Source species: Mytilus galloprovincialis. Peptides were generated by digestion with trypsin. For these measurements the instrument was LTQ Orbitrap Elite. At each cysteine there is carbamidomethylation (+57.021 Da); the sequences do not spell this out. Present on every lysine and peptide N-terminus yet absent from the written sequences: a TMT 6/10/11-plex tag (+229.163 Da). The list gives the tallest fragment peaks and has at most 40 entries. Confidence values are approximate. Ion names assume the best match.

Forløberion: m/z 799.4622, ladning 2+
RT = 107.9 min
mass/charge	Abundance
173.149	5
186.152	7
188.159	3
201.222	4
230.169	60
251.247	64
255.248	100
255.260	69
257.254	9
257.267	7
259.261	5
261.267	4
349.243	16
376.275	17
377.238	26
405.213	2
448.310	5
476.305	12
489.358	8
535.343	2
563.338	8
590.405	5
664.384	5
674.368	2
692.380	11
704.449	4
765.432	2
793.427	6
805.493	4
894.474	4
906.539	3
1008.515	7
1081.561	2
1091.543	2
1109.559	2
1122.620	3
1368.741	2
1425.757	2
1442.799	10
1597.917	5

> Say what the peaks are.
m/z 230.169: whole tag
m/z 349.243: a1
m/z 376.275: y1
m/z 377.238: b1
m/z 448.310: a2
m/z 476.305: b2
m/z 489.358: y2
m/z 535.343: a3
m/z 563.338: b3
m/z 590.405: y3
m/z 664.384: a4
m/z 674.368: b4-H2O
m/z 692.380: b4
m/z 704.449: y4
m/z 765.432: a5
m/z 793.427: b5
m/z 805.493: y5
m/z 894.474: b6
m/z 906.539: y6
m/z 1008.515: b7
m/z 1109.559: b8
m/z 1122.620: y8
m/z 1597.917: prec

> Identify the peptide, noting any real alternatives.
  FVSETTNTLK (confidence 99%)

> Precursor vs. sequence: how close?
From the calculated m/z, 799.4637, an error of -1.9 ppm follows.